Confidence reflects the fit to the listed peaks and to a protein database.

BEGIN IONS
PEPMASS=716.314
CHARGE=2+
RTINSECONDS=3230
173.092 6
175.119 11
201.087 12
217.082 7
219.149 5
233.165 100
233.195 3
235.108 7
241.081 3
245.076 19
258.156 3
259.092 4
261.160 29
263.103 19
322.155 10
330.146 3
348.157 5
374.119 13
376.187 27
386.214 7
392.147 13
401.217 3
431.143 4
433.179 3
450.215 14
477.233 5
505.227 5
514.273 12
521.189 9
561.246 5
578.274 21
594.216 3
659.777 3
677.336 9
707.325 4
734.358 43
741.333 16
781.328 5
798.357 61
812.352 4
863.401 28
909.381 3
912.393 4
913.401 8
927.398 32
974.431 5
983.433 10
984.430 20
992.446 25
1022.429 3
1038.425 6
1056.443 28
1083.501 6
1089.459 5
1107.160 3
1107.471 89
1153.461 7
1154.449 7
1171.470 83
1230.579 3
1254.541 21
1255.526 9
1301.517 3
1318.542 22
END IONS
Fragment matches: a2 = 233.165; y9-CH4SO = 1107.471; y9 = 1171.470; y6 = 798.357; y6-CH4SO = 734.358; y7 = 927.398; b2 = 261.160; y8 = 1056.443; y7-CH4SO = 863.401; b3 = 376.187; y8-CH4SO = 992.446; y10 = 1318.542; y4 = 578.274; y10-CH4SO = 1254.541; int(DE) = 245.076; int(FD) = 263.103; y5 = 741.333; y3 = 450.215; int(DEE) = 374.119; int(FDE) = 392.147; y4-CH4SO = 514.273; y1 = 175.119; y2 = 322.155; int(FDEE) = 521.189; y5-CH4SO = 677.336; y3-CH4SO = 386.214; y9-NH3 = 1154.449; int(DE-CO) = 217.082; y9-H2O = 1153.461; int(FD-CO) = 235.108; y8-H2O = 1038.425; b4 = 505.227; y6-NH3 = 781.328; y4-NH3 = 561.246; a4 = 477.233; int(DEEG) = 431.143; int(EE) = 259.092; y2-CH4SO = 258.156; y10^2 = 659.777; y7-H2O = 909.381; int(EE-H2O) = 241.081; y10-NH3 = 1301.517
Possible peptides:
- IFDEEGYQQM[Oxidation]R (99%)
Mods: oxidation on M10 | Elemental formula: C61H90N16O22S | Intensity explained: 87% | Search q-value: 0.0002 | Source protein: Translocon-associated protein subunit delta (RvY_08856-1, A0A1D1VBX7) | Species: Ramazzottius varieornatus | Residues whose order the peaks leave open: none

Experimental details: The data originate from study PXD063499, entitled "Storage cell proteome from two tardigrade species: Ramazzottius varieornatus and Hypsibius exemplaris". Species in the dataset: Ramazzottius varieornatus and Hypsibius exemplaris. Sample conditions: material: storage cells; treatment: starved 48 h. Digestion: trypsin. MS instrument: Orbitrap Exploris 480 | fragmentation: HCD.